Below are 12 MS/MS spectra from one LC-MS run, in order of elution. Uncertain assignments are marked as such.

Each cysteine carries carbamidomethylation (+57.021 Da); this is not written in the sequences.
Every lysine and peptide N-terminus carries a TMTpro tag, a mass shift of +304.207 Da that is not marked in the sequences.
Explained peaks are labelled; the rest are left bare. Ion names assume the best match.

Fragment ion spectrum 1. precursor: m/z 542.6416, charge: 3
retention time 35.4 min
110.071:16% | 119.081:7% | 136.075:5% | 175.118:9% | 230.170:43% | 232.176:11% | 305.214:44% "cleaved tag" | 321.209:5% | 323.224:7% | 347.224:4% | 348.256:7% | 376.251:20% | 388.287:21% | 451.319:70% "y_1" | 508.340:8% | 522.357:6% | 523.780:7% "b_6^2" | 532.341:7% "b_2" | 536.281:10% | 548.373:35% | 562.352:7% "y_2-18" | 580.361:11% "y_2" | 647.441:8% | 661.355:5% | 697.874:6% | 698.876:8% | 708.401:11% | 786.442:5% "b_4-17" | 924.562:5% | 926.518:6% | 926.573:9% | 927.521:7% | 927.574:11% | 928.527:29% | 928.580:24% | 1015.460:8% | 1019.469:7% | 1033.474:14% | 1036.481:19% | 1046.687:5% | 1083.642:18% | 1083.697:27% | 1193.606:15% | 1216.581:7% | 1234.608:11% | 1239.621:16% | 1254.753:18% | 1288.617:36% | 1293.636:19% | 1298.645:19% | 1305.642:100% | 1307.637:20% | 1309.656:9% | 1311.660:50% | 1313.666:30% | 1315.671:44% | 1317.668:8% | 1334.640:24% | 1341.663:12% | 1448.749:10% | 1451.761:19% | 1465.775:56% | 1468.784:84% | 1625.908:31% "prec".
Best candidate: NIRDNEEK
Confidence in the match: probable, 90%
Formula: C56[13C]14H118N16[15N]4O23

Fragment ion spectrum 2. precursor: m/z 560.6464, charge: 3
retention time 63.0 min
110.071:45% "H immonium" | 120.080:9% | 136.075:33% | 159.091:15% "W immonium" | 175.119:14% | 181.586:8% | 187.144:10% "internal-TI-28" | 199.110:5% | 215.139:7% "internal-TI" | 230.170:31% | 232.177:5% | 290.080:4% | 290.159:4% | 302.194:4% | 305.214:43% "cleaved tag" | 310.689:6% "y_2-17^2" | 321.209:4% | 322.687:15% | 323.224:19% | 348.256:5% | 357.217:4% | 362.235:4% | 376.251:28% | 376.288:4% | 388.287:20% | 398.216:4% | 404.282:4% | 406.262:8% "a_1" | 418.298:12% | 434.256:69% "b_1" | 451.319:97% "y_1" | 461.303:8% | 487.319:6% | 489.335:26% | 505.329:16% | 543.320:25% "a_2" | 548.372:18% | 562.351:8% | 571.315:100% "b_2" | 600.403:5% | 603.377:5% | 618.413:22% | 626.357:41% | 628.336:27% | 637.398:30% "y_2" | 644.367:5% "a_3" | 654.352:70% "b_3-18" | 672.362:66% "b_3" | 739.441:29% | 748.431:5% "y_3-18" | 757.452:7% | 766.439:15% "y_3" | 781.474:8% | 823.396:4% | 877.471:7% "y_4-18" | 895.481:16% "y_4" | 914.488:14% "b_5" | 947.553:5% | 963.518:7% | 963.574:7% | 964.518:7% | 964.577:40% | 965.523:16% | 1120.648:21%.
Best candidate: EHTIEEWK
Confidence in the match: confident, 99%
Formula: C64[13C]14H120N14[15N]4O22

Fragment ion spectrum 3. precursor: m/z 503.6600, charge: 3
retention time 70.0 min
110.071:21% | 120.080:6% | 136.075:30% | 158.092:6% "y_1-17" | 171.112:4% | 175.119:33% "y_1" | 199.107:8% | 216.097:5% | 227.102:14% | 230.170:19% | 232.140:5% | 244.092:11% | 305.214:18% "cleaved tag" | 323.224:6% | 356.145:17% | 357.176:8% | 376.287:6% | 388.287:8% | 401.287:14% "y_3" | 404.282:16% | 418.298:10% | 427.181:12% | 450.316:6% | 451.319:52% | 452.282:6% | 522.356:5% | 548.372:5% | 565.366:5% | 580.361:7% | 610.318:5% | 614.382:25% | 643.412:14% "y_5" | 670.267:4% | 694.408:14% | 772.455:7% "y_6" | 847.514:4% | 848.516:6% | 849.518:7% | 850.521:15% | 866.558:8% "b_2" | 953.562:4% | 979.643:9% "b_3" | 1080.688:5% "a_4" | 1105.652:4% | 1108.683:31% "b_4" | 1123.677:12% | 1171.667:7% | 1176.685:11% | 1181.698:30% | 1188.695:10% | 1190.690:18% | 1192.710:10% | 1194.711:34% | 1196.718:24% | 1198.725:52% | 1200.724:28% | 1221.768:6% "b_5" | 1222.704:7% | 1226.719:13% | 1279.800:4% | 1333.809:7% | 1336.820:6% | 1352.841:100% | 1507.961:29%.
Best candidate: KEIEILR
Confidence in the match: likely, 80%

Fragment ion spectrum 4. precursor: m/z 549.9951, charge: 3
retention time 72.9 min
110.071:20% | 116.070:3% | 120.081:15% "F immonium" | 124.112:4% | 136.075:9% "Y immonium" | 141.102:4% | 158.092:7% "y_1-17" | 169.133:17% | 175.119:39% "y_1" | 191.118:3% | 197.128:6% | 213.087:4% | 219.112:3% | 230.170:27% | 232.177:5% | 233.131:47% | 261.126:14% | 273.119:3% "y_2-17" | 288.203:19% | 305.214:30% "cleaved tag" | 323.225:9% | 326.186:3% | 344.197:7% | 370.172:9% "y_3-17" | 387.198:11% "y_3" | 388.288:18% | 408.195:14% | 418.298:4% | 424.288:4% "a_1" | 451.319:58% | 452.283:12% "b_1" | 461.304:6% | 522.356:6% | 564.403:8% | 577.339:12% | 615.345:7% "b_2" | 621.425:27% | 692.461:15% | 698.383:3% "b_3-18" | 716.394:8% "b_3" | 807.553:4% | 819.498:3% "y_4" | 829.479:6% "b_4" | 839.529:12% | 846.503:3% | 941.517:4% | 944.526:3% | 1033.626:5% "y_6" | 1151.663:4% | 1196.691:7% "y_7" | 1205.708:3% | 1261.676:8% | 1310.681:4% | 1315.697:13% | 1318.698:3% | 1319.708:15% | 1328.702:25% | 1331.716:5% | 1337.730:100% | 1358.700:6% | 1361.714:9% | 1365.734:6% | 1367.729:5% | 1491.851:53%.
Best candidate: FYTLKPDR
Confidence in the match: confident, 99%
Formula: C65[13C]14H124N14[15N]4O19
From protein: NmrA-like family domain-containing protein 1 (Nmral1, Q8K2T1)

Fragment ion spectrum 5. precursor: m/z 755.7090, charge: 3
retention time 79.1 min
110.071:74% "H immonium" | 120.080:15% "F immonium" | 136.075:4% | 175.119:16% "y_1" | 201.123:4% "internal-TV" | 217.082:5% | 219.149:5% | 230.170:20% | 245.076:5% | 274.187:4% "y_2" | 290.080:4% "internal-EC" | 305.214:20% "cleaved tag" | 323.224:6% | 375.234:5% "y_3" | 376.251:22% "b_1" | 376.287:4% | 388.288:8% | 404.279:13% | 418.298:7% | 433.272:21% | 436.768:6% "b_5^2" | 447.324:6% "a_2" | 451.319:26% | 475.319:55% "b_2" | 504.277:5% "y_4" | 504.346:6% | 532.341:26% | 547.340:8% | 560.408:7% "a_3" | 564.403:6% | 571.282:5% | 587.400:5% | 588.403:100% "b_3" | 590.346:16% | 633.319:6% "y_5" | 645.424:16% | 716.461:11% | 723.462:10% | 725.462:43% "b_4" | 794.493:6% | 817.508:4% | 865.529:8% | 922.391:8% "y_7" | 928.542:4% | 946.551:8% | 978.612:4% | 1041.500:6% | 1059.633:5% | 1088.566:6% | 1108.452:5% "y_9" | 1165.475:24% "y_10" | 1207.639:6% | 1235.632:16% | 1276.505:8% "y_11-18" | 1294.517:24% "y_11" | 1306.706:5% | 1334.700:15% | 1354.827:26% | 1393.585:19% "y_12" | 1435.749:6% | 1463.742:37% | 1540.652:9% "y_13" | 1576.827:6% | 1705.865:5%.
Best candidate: AVLHFVEGGECEEETVR
Confidence in the match: confident, 99%
Formula: C91[13C]7H154N24[15N]2O33S
From protein: Interferon-related developmental regulator 2 (Ifrd2, Q9D8U0)
Likely co-fragmented peptide: GAVIATELK (2+), giving b_2 at 433.272, y_1 at 451.319, b_3 at 532.341, y_2 at 564.403, b_4 at 645.424, b_5 at 716.461, y_4 at 794.493, b_6 at 817.508, y_5 at 865.529, b_7 at 946.551, y_6 at 978.612, b_8 at 1059.633

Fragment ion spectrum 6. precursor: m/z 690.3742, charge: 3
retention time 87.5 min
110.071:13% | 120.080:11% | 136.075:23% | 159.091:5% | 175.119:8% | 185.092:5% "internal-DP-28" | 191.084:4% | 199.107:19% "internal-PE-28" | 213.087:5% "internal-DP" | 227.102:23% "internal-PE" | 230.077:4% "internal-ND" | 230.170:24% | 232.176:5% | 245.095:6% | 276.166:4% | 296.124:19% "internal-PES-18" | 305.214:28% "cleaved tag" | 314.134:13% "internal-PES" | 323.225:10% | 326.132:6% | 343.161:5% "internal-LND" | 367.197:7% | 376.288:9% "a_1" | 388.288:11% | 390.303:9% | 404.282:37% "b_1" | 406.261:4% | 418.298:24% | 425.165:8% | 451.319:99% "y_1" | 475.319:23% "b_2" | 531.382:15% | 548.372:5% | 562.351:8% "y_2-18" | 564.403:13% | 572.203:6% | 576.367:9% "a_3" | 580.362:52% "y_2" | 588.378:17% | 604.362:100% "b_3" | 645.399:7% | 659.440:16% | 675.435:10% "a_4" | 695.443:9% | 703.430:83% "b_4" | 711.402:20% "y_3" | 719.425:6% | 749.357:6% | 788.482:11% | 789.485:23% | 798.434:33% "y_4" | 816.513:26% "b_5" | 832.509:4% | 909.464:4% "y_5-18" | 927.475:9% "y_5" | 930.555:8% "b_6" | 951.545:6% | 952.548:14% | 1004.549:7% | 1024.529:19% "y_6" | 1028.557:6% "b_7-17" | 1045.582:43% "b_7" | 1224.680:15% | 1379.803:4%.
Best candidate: VAEVLNDPESMEK
Confidence in the match: confident, 99%
Formula: C77[13C]14H151N17[15N]4O30S
From protein: Kinesin light chain 1 (Klc1, O88447)
Likely co-fragmented peptide: ILQEYITQEGHK (3+), giving b_2 at 531.382, y_2 at 588.378, y_3 at 645.399, b_3 at 659.440, b_4 at 788.482, b_5 at 951.545

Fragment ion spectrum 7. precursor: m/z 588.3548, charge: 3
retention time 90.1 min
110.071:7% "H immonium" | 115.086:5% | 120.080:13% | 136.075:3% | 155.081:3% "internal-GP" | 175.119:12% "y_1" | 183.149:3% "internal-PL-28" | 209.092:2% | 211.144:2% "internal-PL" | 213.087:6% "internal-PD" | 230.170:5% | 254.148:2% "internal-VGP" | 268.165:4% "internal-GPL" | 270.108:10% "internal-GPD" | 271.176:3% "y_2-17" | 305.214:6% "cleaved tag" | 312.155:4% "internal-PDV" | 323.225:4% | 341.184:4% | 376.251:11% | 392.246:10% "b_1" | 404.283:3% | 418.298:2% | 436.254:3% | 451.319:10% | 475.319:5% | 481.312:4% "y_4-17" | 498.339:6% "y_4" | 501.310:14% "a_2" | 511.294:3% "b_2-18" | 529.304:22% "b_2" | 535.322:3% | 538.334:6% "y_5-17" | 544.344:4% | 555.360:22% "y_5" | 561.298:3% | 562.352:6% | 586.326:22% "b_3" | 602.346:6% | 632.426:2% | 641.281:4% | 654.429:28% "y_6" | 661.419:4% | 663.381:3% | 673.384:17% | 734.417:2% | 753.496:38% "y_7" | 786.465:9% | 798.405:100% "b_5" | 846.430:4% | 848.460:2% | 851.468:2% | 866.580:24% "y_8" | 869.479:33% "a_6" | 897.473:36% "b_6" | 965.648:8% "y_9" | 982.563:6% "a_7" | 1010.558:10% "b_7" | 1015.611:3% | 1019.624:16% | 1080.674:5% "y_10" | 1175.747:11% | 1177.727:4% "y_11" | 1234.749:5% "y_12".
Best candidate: SHGPDVIVVGPLLR
Confidence in the match: confident, 99%
Formula: C74[13C]7H136N20[15N]2O21
From protein: Zinc finger transcription factor Trps1 (Trps1, Q925H1)

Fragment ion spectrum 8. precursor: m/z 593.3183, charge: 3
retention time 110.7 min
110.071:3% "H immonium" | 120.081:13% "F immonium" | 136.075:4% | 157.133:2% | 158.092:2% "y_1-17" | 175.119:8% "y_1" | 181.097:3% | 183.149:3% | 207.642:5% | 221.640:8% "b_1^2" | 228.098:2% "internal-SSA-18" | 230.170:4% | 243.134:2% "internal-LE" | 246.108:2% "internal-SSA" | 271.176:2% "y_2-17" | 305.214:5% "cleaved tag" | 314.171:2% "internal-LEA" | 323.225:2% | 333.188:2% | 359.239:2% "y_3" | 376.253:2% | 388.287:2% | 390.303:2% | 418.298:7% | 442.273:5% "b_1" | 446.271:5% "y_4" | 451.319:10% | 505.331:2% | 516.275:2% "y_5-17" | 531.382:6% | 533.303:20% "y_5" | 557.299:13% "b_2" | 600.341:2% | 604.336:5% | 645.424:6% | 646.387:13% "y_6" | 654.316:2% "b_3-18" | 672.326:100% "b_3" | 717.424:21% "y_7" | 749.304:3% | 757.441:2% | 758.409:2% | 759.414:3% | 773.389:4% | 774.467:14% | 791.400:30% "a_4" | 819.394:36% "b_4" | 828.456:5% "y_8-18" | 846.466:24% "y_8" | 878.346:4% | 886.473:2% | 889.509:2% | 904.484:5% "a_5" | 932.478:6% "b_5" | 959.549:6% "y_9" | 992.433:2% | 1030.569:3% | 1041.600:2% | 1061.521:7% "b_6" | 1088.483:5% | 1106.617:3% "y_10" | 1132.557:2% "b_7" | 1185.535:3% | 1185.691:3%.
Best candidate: HDDFLEAISSALR
Confidence in the match: confident, 99%
Formula: C72[13C]7H125N19[15N]2O25
From protein: HEAT repeat-containing protein 3 (Heatr3, Q8BQM4)

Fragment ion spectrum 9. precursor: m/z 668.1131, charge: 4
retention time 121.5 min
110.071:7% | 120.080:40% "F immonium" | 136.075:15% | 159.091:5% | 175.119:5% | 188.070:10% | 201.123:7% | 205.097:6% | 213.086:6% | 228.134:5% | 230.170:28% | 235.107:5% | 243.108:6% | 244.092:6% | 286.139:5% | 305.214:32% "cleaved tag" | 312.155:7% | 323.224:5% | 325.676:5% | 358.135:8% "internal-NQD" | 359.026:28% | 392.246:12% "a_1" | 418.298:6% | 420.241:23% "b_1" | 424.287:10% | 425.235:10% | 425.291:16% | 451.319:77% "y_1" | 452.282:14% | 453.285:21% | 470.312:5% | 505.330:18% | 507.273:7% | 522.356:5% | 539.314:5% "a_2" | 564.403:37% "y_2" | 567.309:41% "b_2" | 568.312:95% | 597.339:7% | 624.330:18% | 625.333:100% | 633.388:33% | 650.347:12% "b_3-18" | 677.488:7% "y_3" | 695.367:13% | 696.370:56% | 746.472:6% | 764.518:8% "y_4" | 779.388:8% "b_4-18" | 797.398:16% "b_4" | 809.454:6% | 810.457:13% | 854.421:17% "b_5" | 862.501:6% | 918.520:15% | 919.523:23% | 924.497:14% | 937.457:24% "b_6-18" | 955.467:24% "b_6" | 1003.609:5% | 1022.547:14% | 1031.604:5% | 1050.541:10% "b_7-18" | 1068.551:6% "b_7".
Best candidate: DFTEGTLFSVNQDFSLIK
Confidence in the match: confident, 99%
Formula: C110[13C]14H191N23[15N]4O37
From protein: Cullin-5 (Cul5, Q9D5V5)

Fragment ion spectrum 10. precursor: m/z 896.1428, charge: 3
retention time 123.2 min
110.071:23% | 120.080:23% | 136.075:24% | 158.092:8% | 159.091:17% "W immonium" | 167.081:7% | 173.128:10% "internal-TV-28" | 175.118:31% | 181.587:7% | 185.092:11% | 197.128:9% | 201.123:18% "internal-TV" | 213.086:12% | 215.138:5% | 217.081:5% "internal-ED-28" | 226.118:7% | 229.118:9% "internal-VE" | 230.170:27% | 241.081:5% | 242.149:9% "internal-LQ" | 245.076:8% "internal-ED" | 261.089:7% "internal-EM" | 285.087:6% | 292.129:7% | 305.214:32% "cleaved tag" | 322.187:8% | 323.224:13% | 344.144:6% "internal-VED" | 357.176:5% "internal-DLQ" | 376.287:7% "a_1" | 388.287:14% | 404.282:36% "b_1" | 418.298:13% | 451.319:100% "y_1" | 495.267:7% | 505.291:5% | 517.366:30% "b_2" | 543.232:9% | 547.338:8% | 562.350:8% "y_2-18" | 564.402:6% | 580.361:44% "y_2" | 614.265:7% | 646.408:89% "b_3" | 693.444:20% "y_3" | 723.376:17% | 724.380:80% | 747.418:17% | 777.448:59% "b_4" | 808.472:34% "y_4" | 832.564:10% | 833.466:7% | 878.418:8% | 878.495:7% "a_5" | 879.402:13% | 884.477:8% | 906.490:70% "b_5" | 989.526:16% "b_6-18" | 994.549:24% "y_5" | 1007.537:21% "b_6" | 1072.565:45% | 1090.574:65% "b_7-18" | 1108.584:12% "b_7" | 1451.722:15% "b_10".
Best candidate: VLEMETTVEDLQWDIEK
Confidence in the match: confident, 99%
Formula: C107[13C]14H194N22[15N]4O39S
From protein: E3 ubiquitin-protein ligase BRE1B (Rnf40, Q3U319)

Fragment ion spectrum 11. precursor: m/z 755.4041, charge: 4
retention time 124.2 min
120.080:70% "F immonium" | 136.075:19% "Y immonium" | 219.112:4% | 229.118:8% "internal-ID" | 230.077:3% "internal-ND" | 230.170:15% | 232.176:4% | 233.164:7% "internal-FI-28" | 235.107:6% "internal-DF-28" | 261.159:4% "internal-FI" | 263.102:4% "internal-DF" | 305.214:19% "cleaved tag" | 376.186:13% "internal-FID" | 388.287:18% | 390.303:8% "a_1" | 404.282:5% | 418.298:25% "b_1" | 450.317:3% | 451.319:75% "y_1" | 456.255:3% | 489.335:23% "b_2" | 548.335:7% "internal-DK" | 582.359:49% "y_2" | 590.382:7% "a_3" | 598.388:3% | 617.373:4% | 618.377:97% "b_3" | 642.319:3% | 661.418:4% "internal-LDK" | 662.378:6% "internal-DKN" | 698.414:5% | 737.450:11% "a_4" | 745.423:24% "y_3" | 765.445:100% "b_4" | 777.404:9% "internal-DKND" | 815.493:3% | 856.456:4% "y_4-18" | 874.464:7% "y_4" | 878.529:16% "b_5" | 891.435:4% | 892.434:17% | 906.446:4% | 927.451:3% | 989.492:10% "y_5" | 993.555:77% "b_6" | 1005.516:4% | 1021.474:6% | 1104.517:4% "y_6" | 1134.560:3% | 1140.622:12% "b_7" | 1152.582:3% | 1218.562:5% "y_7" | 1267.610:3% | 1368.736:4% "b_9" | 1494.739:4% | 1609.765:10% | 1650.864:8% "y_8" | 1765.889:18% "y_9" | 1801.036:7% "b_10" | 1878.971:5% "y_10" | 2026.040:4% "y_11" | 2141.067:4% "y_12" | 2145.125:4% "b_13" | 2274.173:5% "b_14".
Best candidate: LAEFIDFLDKNDDEYMK
Confidence in the match: confident, 99%
Formula: C119[13C]21H215N23[15N]6O41S
From protein: GDP-fucose protein O-fucosyltransferase 4 (Fut11, Q8BHC9)

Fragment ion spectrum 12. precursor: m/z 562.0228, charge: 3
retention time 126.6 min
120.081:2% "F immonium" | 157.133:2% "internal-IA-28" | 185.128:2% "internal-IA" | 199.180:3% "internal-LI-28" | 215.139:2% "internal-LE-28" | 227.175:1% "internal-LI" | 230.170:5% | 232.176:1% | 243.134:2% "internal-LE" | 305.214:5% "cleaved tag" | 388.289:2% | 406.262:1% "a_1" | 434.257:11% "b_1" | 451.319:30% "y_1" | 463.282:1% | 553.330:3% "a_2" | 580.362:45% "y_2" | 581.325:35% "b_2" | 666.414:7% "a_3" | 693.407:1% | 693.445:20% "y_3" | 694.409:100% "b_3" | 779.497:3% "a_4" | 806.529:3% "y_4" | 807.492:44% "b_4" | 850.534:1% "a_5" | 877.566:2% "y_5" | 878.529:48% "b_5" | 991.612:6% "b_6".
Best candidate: EFLIALLEK
Confidence in the match: confident, 99%
Formula: C68[13C]14H136N12[15N]4O20
From protein: DnaJ heat shock protein family (Hsp40) member C13 (Dnajc13, D4AFX7)

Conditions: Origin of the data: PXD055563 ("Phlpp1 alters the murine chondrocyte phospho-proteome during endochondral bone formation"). Species of origin: Mus musculus. The sample: material: chondrocytes; extract: total protein (unenriched); fraction: 09. Protease used: trypsin. MS instrument: Orbitrap Fusion Lumos.